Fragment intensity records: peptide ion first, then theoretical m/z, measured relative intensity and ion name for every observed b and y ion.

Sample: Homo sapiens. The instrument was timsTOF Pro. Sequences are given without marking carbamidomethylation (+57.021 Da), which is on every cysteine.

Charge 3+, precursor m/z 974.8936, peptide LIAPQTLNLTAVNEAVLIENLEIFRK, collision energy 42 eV
227.1754;89% = b2+
523.3239;62% = b5+
563.3664;52% = y4+
581.3350;100% = y9++
624.3715;56% = b6+
737.4556;56% = b7+
894.0067;80% = y15++
919.5359;40% = y7+
929.5253;68% = y16++
964.5826;26% = b9+
980.0491;29% = y17++
1048.5786;50% = y8+
1093.6127;58% = y19++
1136.6674;62% = b11+
1150.1547;41% = y20++
1161.6626;41% = y9+
1200.6785;73% = y21++
1235.7358;49% = b12+
1274.7467;35% = y10+
1313.2341;80% = y23++
1348.7527;29% = y24++

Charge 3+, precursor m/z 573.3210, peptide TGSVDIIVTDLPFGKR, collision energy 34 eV
460.2038;70% = b5+
507.3038;60% = y4+
573.2878;82% = b6+
604.3566;100% = y5+
686.3719;40% = b7+
717.4406;52% = y6+
808.9540;52% = y15++
832.4676;66% = y7+
933.5153;51% = y8+
1032.5836;71% = y9+
1145.6677;33% = y10+
1258.7518;48% = y11+

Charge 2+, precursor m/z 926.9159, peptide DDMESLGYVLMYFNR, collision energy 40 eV
436.2303;82% = y3+
491.1442;100% = b4+
578.1763;62% = b5+
599.2936;97% = y4+
691.2603;68% = b6+
730.3341;84% = y5+
748.2818;92% = b7+
843.4182;48% = y6+
911.3452;77% = b8+
942.4866;37% = y7+
1105.5499;31% = y8+
1162.5714;21% = y9+

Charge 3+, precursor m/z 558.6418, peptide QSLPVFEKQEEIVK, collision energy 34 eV
246.1812;78% = y2+
575.3112;100% = y9++
617.3505;67% = y5+
673.3718;95% = y11++
745.4091;49% = y6+
873.5040;44% = y7+
1002.5466;32% = y8+
1149.6150;82% = y9+